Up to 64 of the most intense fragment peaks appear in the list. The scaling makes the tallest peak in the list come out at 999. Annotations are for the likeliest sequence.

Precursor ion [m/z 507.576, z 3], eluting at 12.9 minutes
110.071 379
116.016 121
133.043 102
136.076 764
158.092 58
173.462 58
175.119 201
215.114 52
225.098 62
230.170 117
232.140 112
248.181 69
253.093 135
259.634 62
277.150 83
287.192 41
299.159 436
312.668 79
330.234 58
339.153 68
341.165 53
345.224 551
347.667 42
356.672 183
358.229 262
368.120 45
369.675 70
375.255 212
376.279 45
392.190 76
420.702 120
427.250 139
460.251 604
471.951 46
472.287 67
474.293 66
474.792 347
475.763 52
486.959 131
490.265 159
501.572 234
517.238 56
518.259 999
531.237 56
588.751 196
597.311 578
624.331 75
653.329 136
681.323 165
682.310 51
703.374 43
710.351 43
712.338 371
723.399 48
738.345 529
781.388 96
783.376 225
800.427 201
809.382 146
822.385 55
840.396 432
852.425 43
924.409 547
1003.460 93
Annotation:
110.071 imm H
133.043 imm C(cam)
136.076 imm Y
158.092 y1-17
175.119 y1
215.114 y2-17
225.098 internal-DH-28
230.170 intact tag
232.140 y2
253.093 internal-DH
287.192 b1
299.159 y5^2
330.234 a2
345.224 y3
347.667 y6-18^2
356.672 y6^2
358.229 b2
368.120 internal-DHD
392.190 y7^2
420.702 y8^2
460.251 y4
490.265 a3
501.572 parent-18^3
518.259 b3
531.237 b8^2
588.751 b9^2
597.311 y5
653.329 a4
681.323 b4
710.351 a5
712.338 y6
738.345 b5
781.388 a6
783.376 y7
809.382 b6
822.385 y8-18
840.396 y8
924.409 b7
1003.460 y9
Proposed peptide: [TMT6plex]-GAC[Carbamidomethyl]YGADHDLGR
Confidence: 99%
Calculated monoisotopic mass: 1519.7041 Da; Bond coverage: 11 of 11; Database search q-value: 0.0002; Organism: Homo sapiens; Observed mass: 1519.706 Da

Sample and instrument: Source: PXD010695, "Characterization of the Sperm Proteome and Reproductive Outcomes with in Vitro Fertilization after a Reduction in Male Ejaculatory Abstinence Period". The origin of the sample is Homo sapiens. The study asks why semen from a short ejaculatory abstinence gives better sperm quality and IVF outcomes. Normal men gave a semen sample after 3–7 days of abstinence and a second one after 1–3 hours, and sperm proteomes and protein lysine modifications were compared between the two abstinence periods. Conditions of this sample: material: sperm from semen; clinical group: normal. Digest: trypsin. Spectra were acquired by HCD fragmentation; the instrument was Orbitrap Fusion.